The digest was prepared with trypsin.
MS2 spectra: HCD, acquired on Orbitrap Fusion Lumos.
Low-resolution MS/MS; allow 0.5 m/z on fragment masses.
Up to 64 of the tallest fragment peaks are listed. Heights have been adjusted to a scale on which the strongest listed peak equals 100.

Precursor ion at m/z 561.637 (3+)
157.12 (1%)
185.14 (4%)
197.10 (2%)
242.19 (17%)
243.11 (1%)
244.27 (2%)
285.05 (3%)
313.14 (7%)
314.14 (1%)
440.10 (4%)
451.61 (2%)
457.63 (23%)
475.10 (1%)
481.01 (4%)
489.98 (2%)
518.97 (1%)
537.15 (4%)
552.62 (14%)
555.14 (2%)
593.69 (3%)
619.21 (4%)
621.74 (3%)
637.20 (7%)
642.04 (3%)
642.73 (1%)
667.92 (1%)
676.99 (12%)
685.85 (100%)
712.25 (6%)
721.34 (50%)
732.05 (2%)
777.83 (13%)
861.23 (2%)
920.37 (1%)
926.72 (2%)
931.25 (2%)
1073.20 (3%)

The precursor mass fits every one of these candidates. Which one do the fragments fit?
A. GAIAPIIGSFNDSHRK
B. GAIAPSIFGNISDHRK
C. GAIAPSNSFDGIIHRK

Answer: B (GAIAPSIFGNISDHRK).

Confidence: 99%
What each peak is:
| m/z | ion |
|---|---|
| 242.19 | b3 |
| 313.14 | b4 |
| 440.10 | y3 |
| 457.63 | y12(3+) |
| 593.69 | y10(2+) |
| 637.20 | y11(2+) |
| 642.04 | y5 |
| 676.99 | y12-H2O(2+) |
| 685.85 | y12(2+) |
| 712.25 | y13-H2O(2+) |
| 721.34 | y13(2+) |
| 777.83 | y14(2+) |